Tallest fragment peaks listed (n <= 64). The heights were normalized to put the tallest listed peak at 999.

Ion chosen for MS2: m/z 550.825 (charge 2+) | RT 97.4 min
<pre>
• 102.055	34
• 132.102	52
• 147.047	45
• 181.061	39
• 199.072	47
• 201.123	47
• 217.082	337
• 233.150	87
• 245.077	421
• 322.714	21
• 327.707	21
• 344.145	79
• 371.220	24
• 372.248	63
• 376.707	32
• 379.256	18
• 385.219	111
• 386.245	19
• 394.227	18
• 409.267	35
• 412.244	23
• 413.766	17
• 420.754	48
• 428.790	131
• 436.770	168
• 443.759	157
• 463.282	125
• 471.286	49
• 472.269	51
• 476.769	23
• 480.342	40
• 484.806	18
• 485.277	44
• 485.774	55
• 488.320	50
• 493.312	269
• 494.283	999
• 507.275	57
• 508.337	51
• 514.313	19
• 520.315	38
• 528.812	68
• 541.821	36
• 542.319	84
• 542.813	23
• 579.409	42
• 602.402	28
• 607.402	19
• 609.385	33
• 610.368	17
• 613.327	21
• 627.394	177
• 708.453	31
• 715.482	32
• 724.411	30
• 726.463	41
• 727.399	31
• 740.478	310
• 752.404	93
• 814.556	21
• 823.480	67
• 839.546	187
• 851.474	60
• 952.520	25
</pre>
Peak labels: 132.102 is y1, 233.150 is y2, 488.320 is y4, 322.714 is y5^2, 379.256 is y6^2, 428.790 is y7^2, 493.312 is y8^2, 245.077 is b2, 344.145 is b3, 613.327 is b5, 385.219 is b6^2, 485.277 is b8^2, 627.394 is y5-17, 740.478 is y6-17, 839.546 is y7-17, 752.404 is b6-17, 376.707 is b6-17^2, 851.474 is b7-17, 952.520 is b8-17, 476.769 is b8-17^2, 217.082 is a2, 541.821 is precursor-18^2, 201.123 is internal VT, 102.055 is E immonium
Hits:
#1 DEVLRRVTL | high
PTMs: none | Matched intensity: 49% | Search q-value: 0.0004 | Organism: Homo sapiens | Neutral mass: 1099.635 Da | Order not fixed by the main ion series: none

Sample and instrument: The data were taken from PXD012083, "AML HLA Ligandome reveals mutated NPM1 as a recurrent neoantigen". Biological source: Homo sapiens. Recorded for this sample: material: peripheral blood mononuclear cells; clinical group: acute myeloid leukemia; extract: HLA-bound peptides (immunoprecipitation). Keep in mind that nobody digested this sample with a protease before measuring it. Fragmentation method: HCD.